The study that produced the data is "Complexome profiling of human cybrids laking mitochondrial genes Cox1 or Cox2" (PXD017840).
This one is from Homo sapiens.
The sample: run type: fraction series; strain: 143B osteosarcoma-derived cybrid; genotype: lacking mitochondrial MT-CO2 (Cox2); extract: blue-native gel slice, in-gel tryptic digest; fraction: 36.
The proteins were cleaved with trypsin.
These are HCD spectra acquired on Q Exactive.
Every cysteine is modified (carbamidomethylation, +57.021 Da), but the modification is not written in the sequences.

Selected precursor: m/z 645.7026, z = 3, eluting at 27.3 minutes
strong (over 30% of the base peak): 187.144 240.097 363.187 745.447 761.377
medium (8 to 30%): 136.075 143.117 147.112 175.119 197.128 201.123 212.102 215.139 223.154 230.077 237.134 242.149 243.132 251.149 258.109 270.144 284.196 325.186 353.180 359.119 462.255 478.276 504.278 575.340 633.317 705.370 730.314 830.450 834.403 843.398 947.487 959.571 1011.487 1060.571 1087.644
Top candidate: EQLQVHIQTIGILVSEK - 0.99
Mods: none | Calculated mass: 1934.0837 Da | Precursor mass error: +1.2 ppm | Cleavages seen: 8 of 16 | Taxon: Homo sapiens | Observed mass: 1934.086 Da
Assignments: b2-18 at 240.097; y7 at 745.447; y3 at 363.187; y4 at 462.255; y5 at 575.340; y1 at 147.112; b3-18 at 353.180; y9 at 959.571; LQVH internal at 478.276; y10 at 1087.644; b2 at 258.109; IGI internal at 284.196; b7-18 at 830.450